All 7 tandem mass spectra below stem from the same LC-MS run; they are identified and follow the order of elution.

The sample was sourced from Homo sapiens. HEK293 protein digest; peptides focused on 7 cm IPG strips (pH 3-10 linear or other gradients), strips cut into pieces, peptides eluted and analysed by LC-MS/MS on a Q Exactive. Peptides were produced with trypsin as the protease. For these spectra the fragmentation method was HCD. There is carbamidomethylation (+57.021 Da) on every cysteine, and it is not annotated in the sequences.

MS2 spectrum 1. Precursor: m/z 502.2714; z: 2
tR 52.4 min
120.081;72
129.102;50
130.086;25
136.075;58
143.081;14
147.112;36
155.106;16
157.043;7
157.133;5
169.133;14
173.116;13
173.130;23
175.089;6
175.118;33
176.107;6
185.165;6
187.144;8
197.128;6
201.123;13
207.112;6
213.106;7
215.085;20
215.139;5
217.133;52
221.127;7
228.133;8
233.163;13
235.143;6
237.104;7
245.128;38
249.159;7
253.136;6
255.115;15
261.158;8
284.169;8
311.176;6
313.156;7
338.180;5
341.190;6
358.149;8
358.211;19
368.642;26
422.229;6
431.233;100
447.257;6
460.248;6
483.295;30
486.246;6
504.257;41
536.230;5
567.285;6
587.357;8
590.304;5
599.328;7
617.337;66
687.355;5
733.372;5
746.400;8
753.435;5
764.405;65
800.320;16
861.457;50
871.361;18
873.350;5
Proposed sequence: (carb)-VPFIYGHK
Confidence in the match: 99%
PTMs: carbamylation on the N-terminus
Cleavages seen: 7 of 7
Taxon: Homo sapiens
Peak annotations: y1+ 147.112; y2+ 284.169; y3+ 341.190; y4+ 504.257; y5+ 617.337; y6+ 764.405; y7+ 861.457; y7++ 431.233; b1+ 143.081; y1-H2O+ 129.102; y1-NH3+ 130.086; y4-H2O+ 486.246; internal PF-CO 217.133; internal FI-CO 233.163; internal PF 245.128; internal FI 261.158; internal YGH 358.149; internal PFI 358.211; imm F 120.081; imm Y 136.075

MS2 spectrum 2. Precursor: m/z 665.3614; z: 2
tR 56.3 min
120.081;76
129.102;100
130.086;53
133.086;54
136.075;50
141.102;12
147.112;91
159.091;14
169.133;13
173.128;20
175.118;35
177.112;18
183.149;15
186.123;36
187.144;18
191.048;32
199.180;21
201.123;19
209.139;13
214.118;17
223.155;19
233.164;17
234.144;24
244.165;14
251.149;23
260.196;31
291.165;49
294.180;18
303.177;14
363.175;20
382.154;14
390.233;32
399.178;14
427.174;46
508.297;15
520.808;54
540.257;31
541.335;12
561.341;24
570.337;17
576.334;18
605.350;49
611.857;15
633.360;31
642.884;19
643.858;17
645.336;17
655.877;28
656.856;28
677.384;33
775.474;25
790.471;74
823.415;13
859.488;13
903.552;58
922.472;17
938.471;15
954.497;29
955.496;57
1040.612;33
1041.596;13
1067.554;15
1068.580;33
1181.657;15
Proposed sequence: (carb)-M(ox)VHILTSVVGSK
Confidence in the match: 99%
PTMs: carbamylation on the N-terminus and oxidation on M1
Cleavages seen: 10 of 11
Taxon: Homo sapiens
Peak annotations: y1+ 147.112; y2+ 234.144; y3+ 291.165; y4+ 390.233; y6+ 576.334; y7+ 677.384; y8+ 790.471; y9+ 903.552; y10+ 1040.612; y10++ 520.808; y11++ 570.337; b1+ 191.048; b3+ 427.174; b4+ 540.257; y1-H2O+ 129.102; y1-NH3+ 130.086; y11-H2O++ 561.341; b3-CH4SO+ 363.175; b7-H2O+ 823.415; b8-H2O+ 922.472; a3+ 399.178; prec-CH4SO++ 633.360

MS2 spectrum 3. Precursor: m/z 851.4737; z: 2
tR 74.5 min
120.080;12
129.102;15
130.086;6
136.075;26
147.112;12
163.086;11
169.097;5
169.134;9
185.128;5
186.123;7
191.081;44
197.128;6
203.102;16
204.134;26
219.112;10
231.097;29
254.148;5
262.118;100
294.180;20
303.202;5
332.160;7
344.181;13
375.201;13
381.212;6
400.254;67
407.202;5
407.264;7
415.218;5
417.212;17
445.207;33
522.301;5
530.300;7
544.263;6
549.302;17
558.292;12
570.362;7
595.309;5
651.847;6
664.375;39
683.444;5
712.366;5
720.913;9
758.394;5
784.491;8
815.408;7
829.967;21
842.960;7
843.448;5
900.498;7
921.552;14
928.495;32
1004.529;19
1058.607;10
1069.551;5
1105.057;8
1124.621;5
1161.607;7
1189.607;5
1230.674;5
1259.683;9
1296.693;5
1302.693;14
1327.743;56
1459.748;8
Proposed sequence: (carb)-FALPTAHHTLGLPVGK
Confidence in the match: 99%
PTMs: carbamylation on the N-terminus
Cleavages seen: 13 of 15
Taxon: Homo sapiens
Peak annotations: y1+ 147.112; y2+ 204.134; y3+ 303.202; y4+ 400.254; y6+ 570.362; y7+ 683.444; y8+ 784.491; y9+ 921.552; y10+ 1058.607; y13+ 1327.743; y13++ 664.375; y14++ 720.913; b1+ 191.081; b2+ 262.118; b3+ 375.201; b11+ 1189.607; b11++ 595.309; b12+ 1302.693; b12++ 651.847; y1-H2O+ 129.102; y1-NH3+ 130.086; y2-H2O+ 186.123; a1+ 163.086; a11+ 1161.607; prec-NH3++ 842.960; internal PV-CO 169.134; internal AL 185.128; internal PV 197.128; internal PVG 254.148; internal PTAH 407.202; internal PTAHH 544.263; imm F 120.080

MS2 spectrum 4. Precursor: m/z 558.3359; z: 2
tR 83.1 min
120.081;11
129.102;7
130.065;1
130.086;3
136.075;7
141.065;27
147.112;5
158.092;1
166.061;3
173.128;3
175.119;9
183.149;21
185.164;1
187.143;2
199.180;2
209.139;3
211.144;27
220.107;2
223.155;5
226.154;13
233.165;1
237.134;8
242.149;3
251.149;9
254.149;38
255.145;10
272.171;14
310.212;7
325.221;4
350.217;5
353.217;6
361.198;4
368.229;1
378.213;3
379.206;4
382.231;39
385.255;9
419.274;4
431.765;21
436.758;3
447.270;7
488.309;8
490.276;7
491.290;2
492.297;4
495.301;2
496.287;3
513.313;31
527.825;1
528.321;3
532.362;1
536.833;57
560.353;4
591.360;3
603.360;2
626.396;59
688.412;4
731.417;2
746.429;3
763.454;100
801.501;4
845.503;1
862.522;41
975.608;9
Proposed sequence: (carb)-PLVHLQLPR
Confidence in the match: 99%
PTMs: carbamylation on the N-terminus
Cleavages seen: 8 of 8
Taxon: Homo sapiens
Peak annotations: y1+ 175.119; y2+ 272.171; y3+ 385.255; y4+ 513.313; y5+ 626.396; y6+ 763.454; y6++ 382.231; y7+ 862.522; y7++ 431.765; y8+ 975.608; y8++ 488.309; b1+ 141.065; b2+ 254.149; b3+ 353.217; b4+ 490.276; b5+ 603.360; b6+ 731.417; y1-NH3+ 158.092; y2-NH3+ 255.145; y3-NH3+ 368.229; y4-H2O+ 495.301; y4-NH3+ 496.287; y6-NH3+ 746.429; y7-NH3+ 845.503; a2+ 226.154; a3+ 325.221; internal LP-CO 183.149; internal VH-CO 209.139; internal LP 211.144; internal HL-CO 223.155; internal VH 237.134; internal LQ 242.149; internal HL 251.149; internal LVH 350.217; internal HLQ 379.206

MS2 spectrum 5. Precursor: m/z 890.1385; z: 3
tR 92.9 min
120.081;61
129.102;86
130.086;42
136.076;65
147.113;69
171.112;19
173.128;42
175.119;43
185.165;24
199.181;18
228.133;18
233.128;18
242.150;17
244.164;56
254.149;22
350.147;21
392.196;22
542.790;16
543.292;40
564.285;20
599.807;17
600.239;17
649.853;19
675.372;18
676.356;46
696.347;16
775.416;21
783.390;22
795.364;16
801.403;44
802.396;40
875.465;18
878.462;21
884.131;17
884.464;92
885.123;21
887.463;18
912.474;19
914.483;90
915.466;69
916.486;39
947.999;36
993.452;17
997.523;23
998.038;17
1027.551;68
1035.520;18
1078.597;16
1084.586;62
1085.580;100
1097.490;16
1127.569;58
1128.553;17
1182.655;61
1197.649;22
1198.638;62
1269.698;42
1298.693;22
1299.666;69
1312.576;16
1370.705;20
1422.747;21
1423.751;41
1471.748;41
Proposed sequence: RQFPNASLIGLTATATNHVLTDAQ(deam)K
Confidence in the match: 90%
Alternative assignments: RQFPNASLIGLTATATN(deam)HVLTDAQK - 10%
PTMs: deamidation on Q24
Cleavages seen: 13 of 24
Taxon: Homo sapiens
Peak annotations, assuming the first: y1+ 147.113; y6+ 676.356; y7+ 775.416; y8+ 912.474; y10+ 1127.569; y10++ 564.285; y11++ 599.807; y12+ 1299.666; y13+ 1370.705; y14+ 1471.748; b7+ 801.403; b8+ 914.483; b9+ 1027.551; b10+ 1084.586; b10++ 542.790; b12++ 649.853; y1-H2O+ 129.102; y1-NH3+ 130.086; b6-H2O+ 696.347; b7-H2O+ 783.390; b7-H2O++ 392.196; prec-H2O+++ 884.131; prec-NH3+++ 884.464; internal IG 171.112; imm F 120.081

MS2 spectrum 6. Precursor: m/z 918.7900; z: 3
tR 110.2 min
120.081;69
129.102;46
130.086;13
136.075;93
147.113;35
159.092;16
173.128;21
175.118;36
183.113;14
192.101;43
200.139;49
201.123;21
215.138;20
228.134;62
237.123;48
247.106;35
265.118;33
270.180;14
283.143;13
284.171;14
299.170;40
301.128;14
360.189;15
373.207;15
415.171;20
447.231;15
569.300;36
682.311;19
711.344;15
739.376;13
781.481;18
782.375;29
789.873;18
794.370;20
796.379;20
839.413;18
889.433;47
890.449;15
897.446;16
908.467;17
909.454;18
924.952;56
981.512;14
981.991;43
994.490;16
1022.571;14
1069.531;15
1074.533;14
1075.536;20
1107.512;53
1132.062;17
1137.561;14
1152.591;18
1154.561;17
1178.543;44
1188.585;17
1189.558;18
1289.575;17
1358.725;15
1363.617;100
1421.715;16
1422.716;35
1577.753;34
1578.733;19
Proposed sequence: YTLNNWLATVTLGQAGMHATYYHK at M+1
Confidence in the match: 90%
PTMs: none
Cleavages seen: 15 of 23
Taxon: Homo sapiens
Peak annotations: y1+ 147.113; y2+ 284.171; y3+ 447.231; y5+ 711.344; y6+ 782.375; y9+ 1107.512; y10+ 1178.543; y12+ 1363.617; y12++ 682.311; y14+ 1577.753; y16++ 889.433; y17++ 924.952; y18++ 981.512; y19++ 1074.533; y21++ 1188.585; b2+ 265.118; y1-H2O+ 129.102; y1-NH3+ 130.086; y11-NH3+ 1289.575; b2-H2O+ 247.106; b3-H2O+ 360.189; a2+ 237.123; internal TV-CO 173.128; internal TV-H2O 183.113; internal LN-CO 200.139; internal TV 201.123; internal TL 215.138; internal LN 228.134; internal LGQ 299.170; internal NW 301.128; internal ATVT 373.207; internal NNW 415.171; imm Y 136.075; imm W 159.092

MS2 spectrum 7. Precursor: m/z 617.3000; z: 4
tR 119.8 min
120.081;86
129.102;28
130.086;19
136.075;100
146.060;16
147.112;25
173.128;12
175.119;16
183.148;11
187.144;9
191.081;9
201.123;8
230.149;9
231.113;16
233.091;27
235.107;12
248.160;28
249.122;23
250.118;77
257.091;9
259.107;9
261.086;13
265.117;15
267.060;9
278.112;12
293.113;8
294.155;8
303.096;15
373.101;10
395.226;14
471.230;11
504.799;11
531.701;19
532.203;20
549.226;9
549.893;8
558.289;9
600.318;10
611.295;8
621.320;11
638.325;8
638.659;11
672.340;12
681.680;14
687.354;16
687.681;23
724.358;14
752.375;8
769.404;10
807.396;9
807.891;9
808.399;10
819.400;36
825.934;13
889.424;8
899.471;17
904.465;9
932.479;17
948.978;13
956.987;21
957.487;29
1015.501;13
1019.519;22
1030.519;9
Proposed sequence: NYQ(deam)FDFLRPQHSLFNYFTK
Confidence in the match: 90%
Alternative assignments: NYQFDFLRPQHSLFNYFTK at M+1 - 10%
PTMs: deamidation on Q3
Cleavages seen: 14 of 18
Taxon: Homo sapiens
Peak annotations, assuming the first: y1+ 147.112; y2+ 248.160; y3+ 395.226; y4+ 558.289; y5+ 672.340; y6+ 819.400; y7+ 932.479; y8+ 1019.519; y12++ 769.404; y13++ 825.934; y14++ 899.471; y15++ 956.987; y15+++ 638.325; y16++ 1030.519; y16+++ 687.354; b2+ 278.112; y1-H2O+ 129.102; y1-NH3+ 130.086; y2-H2O+ 230.149; b2-NH3+ 261.086; b14-NH3++ 889.424; a2+ 250.118; internal SL-CO 173.128; internal SL 201.123; internal FT-H2O 231.113; internal FT 249.122; internal YQ(deam)-CO 265.117; internal YQ(deam) 293.113; imm F 120.081; imm Y 136.075; y15+++ isotope 638.659; y15++ isotope 957.487